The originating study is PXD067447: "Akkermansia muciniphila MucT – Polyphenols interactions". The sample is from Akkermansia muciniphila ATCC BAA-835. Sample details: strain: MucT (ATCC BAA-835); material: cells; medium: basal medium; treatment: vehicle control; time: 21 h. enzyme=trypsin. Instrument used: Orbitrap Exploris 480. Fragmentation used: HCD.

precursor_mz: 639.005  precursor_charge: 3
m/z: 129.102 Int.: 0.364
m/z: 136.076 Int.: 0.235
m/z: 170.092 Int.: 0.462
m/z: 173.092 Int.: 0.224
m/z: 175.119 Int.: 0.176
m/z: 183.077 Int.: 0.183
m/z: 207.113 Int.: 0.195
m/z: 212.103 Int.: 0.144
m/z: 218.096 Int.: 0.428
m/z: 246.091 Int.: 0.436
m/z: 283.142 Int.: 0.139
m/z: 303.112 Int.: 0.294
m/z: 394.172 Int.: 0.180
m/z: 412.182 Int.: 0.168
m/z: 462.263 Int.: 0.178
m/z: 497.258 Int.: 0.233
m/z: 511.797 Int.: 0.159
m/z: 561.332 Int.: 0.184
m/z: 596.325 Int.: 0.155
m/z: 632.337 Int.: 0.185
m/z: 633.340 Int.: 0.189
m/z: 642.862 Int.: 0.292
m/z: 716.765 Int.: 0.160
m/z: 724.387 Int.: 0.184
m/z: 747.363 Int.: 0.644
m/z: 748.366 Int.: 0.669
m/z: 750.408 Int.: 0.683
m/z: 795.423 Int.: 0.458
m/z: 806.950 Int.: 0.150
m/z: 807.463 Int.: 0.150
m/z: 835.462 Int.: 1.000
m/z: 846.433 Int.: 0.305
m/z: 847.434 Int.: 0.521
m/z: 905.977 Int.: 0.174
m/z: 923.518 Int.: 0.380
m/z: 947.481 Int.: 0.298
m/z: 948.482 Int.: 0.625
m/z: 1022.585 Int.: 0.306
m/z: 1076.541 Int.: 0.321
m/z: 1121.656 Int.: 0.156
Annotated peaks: y1 (175.12), y5 (497.26), y6 (596.33), y7 (724.39), y8 (795.42), y9 (923.52), y9++ (462.26), y10 (1022.59), y10++ (511.80), y11 (1121.66), y11++ (561.33), y12++ (642.86), y14++ (750.41), y15++ (806.95), y16++ (835.46), b2 (246.09), b3 (303.11), a2 (218.10), imm. Y (136.08)
Rank 1: NMGLSQYVVKAQVHAGGR (prob. 99%)
Modified residues: none
Molecular formula: C82H135N27O24S
Calculated monoisotopic mass: 1913.9894 Da
Explained intensity: 49%
Bond coverage: 12 of 17
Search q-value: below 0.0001
From protein: Succinate--CoA ligase [ADP-forming] subunit beta (sucC, B2UMH5)
Neutral mass: 1913.993 Da